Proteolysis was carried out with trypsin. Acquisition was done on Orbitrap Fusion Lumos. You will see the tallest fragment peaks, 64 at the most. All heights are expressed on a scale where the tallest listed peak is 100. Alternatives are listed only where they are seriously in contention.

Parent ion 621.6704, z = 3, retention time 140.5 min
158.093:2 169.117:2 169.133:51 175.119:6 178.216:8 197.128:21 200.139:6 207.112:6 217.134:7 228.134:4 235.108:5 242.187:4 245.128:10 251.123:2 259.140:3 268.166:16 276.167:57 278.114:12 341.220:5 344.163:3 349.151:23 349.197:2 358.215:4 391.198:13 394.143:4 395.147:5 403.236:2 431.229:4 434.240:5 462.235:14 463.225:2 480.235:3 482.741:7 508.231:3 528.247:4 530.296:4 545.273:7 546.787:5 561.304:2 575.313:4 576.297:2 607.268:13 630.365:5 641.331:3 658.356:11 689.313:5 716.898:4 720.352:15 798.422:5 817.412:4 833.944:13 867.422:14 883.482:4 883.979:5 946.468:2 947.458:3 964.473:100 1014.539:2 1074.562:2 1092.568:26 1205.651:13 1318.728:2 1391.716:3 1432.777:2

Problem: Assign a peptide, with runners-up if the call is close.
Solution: PVAYNLIKPFLSEDTR, probability 99%

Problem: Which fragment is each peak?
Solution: {"158.093": "y1-NH3", "169.133": "a2", "175.119": "y1", "197.128": "b2", "200.139": "internal NL-CO", "207.112": "internal AY-CO", "217.134": "internal PF-CO", "228.134": "internal NL", "235.108": "internal AY", "242.187": "internal IK", "245.128": "internal PF", "259.140": "y2-NH3", "268.166": "b3", "276.167": "y2", "278.114": "internal YN", "341.220": "internal NLI", "349.151": "internal AYN", "358.215": "internal PFL", "391.198": "y3", "403.236": "a4", "431.229": "b4", "462.235": "internal AYNL", "482.741": "y8++", "528.247": "b5-NH3", "545.273": "b5", "546.787": "y9++", "607.268": "y5", "630.365": "a6", "641.331": "b6-NH3", "658.356": "b6", "689.313": "internal PFLSED", "716.898": "y12++", "720.352": "y6", "798.422": "y13++", "833.944": "y14++", "867.422": "y7", "883.482": "y15++", "883.979": "y15++ M+1", "946.468": "y8-H2O", "964.473": "y8", "1074.562": "y9-H2O", "1092.568": "y9", "1205.651": "y10", "1318.728": "y11", "1432.777": "y12"}

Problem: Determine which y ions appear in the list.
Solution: y1, y2, y3, y5, y6, y7, y8, y9, y10, y11, y12, y13, y14 and y15.

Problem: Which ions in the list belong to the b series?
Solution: b2, b3, b4, b5 and b6.